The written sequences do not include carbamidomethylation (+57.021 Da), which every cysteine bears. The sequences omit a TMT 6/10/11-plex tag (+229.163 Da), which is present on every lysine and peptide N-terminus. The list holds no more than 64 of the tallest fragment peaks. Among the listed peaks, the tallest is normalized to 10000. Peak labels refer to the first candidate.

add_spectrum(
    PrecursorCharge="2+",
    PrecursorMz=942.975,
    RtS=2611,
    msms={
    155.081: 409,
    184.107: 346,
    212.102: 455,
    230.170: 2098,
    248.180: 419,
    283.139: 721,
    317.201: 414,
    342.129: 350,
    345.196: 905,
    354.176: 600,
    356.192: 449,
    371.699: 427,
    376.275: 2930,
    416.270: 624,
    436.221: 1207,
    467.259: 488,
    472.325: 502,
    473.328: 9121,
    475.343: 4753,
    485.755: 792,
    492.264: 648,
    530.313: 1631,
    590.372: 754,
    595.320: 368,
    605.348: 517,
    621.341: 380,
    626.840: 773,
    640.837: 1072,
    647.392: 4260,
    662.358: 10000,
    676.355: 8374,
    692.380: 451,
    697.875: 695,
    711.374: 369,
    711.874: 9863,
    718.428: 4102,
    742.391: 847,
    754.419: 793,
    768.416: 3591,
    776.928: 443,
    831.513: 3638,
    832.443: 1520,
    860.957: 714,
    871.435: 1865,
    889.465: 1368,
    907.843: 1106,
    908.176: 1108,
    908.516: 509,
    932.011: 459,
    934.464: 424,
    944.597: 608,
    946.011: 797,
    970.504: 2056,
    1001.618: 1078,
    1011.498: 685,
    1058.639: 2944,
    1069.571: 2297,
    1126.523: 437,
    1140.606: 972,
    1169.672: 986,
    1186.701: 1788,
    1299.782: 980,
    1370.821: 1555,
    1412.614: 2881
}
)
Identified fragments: y1 +K at 376.275, y2 +P at 473.328, b1 +D at 345.196, b2 +F at 492.264, b3 +L at 605.348, b4 +S at 692.380, b7 +GFD at 1011.498, b8 +D at 1126.523, b11 +NGD at 1412.614, y5-NH3 at 742.391, a1 at 317.201, prec-NH3++ at 934.464, intact tag at 230.170
Leading candidate: DFLSGFDDNGDPK (high, 99%)
Mods: only the fixed ones
Share of listed intensity explained: 20%
Bonds covered: 8 of 12
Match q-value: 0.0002
Source protein: DUF2207 domain-containing protein (DQK91_17735, A0A6P1ZFX4)
Location: 200-212
Observed mass: 1883.935 Da

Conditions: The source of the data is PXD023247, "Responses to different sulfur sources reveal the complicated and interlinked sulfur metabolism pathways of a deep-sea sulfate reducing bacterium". Sample organism: Oceanidesulfovibrio marinus. Conditions of this sample: run type: fraction series; strain: CS1; material: cells. Digestion enzyme: trypsin. Mass spectrometer Q Exactive Plus, fragmentation HCD.